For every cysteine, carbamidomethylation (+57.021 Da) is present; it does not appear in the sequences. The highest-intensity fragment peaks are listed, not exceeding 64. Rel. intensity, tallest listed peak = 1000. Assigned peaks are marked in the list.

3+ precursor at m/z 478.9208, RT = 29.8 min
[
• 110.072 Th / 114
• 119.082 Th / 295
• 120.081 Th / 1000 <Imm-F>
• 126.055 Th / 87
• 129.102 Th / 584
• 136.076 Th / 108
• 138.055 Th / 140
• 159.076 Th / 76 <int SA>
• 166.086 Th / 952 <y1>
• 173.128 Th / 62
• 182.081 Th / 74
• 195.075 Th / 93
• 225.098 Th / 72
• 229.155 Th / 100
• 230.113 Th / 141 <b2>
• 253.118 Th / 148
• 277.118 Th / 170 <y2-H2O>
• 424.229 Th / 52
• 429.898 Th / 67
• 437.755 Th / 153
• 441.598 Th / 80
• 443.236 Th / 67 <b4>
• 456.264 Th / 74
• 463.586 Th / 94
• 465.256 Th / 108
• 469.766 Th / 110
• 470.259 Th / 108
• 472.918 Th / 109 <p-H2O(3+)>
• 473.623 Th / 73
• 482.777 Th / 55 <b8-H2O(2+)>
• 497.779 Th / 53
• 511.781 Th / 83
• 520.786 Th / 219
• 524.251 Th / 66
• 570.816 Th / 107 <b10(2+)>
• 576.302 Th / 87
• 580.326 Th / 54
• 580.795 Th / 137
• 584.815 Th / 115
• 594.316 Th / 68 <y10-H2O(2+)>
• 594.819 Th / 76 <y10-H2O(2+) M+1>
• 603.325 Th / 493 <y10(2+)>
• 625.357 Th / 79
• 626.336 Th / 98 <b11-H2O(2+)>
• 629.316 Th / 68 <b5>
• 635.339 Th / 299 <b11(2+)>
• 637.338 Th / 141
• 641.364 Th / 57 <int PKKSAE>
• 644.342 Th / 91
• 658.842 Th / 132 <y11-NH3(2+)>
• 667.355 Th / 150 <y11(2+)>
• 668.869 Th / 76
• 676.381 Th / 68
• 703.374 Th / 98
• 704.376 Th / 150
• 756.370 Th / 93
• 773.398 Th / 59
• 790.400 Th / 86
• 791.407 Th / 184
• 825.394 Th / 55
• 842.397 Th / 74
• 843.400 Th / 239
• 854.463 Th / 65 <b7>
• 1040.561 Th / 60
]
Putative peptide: TQGRWPKKSAEF (99%)
PTMs: none; Chemical formula: C65H99N19O18; Calculated mass: 1433.7415 Da; Matched intensity: 45%; Bonds covered: 7 of 11; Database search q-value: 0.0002; Protein's organism: Homo sapiens; Measured neutral mass: 1433.741 Da

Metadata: Sample organism: Homo sapiens. The sample: material: prefrontal cortex, sarkosyl-insoluble filament extract; clinical group: FTLD-TDP type C; extract: sarkosyl-insoluble, chymotrypsin digest; fraction: 4. Peptides were generated by digestion with chymotrypsin. Data were collected with HCD fragmentation on Q Exactive Plus.